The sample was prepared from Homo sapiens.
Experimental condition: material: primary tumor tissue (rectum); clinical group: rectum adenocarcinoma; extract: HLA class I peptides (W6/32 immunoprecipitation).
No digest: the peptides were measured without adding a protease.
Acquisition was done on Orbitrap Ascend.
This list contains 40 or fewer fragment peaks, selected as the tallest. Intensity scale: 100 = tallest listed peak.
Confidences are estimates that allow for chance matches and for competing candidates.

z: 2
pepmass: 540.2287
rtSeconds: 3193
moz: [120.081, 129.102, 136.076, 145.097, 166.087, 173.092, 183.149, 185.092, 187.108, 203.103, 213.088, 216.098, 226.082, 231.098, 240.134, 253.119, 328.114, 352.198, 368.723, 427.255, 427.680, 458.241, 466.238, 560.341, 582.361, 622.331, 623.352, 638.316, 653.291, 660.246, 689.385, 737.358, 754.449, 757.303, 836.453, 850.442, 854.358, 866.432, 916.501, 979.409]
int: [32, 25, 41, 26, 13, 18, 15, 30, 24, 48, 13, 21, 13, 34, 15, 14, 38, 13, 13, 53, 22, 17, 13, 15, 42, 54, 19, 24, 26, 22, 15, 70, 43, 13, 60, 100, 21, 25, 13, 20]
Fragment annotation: {"immonium Y": 136.076, "b6": 653.291}
Assignment: HADLSEYNM
Assignment confidence: about even
Also possible: ETASYSTSSF, less likely
Another sequence also explains some of the peaks.